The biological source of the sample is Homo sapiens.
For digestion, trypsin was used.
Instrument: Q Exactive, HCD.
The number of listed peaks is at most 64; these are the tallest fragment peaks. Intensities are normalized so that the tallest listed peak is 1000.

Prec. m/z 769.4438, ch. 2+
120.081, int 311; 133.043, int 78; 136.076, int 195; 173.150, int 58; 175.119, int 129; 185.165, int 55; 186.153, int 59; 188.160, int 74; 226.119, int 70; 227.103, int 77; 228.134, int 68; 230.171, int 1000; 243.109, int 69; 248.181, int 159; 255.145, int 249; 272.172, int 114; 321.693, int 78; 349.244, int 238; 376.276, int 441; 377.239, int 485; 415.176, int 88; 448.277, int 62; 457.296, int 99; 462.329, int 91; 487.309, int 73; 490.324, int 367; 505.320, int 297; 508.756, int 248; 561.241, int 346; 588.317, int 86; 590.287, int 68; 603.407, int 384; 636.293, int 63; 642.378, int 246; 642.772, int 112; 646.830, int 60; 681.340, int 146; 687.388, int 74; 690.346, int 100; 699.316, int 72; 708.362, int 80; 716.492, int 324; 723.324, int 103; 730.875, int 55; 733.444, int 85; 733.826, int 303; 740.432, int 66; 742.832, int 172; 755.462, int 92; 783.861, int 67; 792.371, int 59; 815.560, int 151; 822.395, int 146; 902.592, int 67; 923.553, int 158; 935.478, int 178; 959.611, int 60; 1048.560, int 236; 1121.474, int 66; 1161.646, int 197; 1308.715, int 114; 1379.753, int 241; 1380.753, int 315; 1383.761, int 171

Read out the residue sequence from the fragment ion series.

With a charge of 2+, the precursor at m/z 769.4438 amounts to 1536.873 Da as a neutral molecule.

Beginning at water plus a proton (19.018), read the y ions from the C-terminus:
y1 175.119: +156.101 = R
y2 272.172: +97.053 = P
y? 636.293: +364.121 = a gap that this step does not resolve
y? 723.324: +87.031 = S
y? 822.395: +99.071 = V
y? 935.478: +113.083 = L/I
y? 1048.560: +113.082 = L/I
y? 1161.646: +113.086 = L/I
MH+ - last y ion: 376.23 = F with the terminal +229.16

From a start of one proton (1.007), the b ions read from the N-terminal end:
b1 377.239: +376.232 = F with the terminal +229.16
b2 490.324: +113.085 = L/I
b3 603.407: +113.083 = L/I
b4 716.492: +113.085 = L/I
b5 815.560: +99.068 = V
b6 902.592: +87.032 = S
b7 959.611: +57.019 = G

Across the two ladders, b 959.611 to the complement of y 272.172: 307.10 = tentatively C(+57.02) + F, order unknown

So far the sequence reads [+229.1629]-FLLLVSG<307.10>PR, with masses in place of the unread parts. Each L may be isoleucine.

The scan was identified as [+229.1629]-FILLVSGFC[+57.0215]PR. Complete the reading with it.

FC[+57.0215] accounts for the 307.10 gap (calc. 307.099).
The whole peptide comes to 1536.869 Da, against 1536.873 measured.

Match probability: 0.99
Peak annotations: 120.081 (imm. F) | 133.043 (imm. C(cam)) | 175.119 (y1) | 230.171 (tag ion) | 255.145 (y2-NH3) | 272.172 (y2) | 349.244 (a1) | 377.239 (b1) | 415.176 (y3-NH3) | 462.329 (a2) | 490.324 (b2) | 603.407 (b3) | 636.293 (y5) | 716.492 (b4) | 723.324 (y6) | 815.560 (b5) | 822.395 (y7) | 902.592 (b6) | 935.478 (y8) | 959.611 (b7) | 1048.560 (y9) | 1161.646 (y10)